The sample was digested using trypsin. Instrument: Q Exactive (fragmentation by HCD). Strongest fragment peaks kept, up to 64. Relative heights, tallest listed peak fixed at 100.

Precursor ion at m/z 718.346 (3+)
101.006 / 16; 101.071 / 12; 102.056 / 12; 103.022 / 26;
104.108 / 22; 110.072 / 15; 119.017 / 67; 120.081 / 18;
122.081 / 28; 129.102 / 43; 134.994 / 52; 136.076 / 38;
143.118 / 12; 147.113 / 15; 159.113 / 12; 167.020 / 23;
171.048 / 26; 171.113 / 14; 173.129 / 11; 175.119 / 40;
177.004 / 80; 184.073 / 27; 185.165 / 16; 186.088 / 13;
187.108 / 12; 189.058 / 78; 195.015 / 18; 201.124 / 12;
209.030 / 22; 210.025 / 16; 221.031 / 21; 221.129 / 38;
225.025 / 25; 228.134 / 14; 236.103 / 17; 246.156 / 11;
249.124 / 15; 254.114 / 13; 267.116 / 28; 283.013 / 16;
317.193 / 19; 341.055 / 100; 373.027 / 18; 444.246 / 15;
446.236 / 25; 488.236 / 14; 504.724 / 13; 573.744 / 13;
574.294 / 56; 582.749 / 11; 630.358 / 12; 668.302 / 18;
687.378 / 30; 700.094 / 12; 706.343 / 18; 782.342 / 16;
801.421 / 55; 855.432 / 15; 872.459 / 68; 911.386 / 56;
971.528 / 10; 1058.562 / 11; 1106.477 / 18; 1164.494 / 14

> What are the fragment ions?
175.12 is y1 +R, 246.16 is y2 +A, 317.19 is y3 +A, 446.24 is y4 +E, 574.29 is y5 +Q, 687.38 is y6 +L, 801.42 is y7 +N, 872.46 is y8 +A, 971.53 is y9 +V, 1058.56 is y10 +S, 668.30 is b7, 782.34 is b8 +N, 911.39 is b9 +E, 504.72 is b10^2 +P, 855.43 is y8-NH3, 184.07 is b3-H2O, 1164.49 is b12-H2O, 582.75 is b12-H2O^2, 101.07 is imm(Q), 102.06 is imm(E), 110.07 is imm(H)

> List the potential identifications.
SGGESHINEPSSVANLQEAAR
Assignment confidence: 99%

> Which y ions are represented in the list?
y1, y2, y3, y4, y5, y6, y7, y8, y9 and y10.

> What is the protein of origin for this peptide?
glutamate synthase (NADH) (BOX15_Mlig011511g3, A0A267G1G9), residues 828 to 848 (not unique: other genes encoding it, 4).

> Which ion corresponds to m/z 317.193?
m/z: 317.193 | Ion: y3 | Description: the last 3 residues (AAR), charge 1+